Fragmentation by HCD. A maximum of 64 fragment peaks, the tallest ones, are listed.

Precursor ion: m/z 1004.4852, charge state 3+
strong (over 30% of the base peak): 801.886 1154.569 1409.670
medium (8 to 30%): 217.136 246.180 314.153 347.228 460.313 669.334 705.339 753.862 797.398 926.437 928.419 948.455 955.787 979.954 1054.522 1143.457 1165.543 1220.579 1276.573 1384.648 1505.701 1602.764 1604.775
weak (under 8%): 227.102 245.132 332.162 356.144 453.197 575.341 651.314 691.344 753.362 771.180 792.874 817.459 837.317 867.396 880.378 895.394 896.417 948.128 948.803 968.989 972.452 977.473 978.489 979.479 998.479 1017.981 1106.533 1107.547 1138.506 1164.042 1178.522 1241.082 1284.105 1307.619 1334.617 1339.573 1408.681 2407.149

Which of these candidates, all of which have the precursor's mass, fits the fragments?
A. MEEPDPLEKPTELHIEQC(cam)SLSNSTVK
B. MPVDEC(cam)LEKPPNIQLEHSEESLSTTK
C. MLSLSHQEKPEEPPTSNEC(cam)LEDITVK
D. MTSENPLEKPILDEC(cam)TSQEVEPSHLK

C. How many b and y ions match? 2 for A, 0 for B, 26 for C and 0 for D.

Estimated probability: 0.99
Ions assigned: 217.136 = a2; 227.102 = PE internal; 245.132 = b2; 246.180 = y2; 314.153 = b3-H2O; 332.162 = b3; 347.228 = y3; 356.144 = PEE internal; 453.197 = PEEP internal; 460.313 = y4; 575.341 = y5; 669.334 = b6; 705.339 = b12(2+); 753.362 = y13(2+); 753.862 = b13(2+); 792.874 = y14-H2O(2+); 797.398 = b7; 801.886 = y14(2+); 817.459 = y7; 896.417 = b16(2+); 926.437 = b8; 998.479 = parent-H2O(3+); 1017.981 = b18(2+); 1054.522 = b9; 1106.533 = y9; 1220.579 = y10; 1276.573 = b22(2+); 1284.105 = y22(2+); 1307.619 = y11; 1408.681 = y12; 1409.670 = b12; 1505.701 = y13; 1602.764 = y14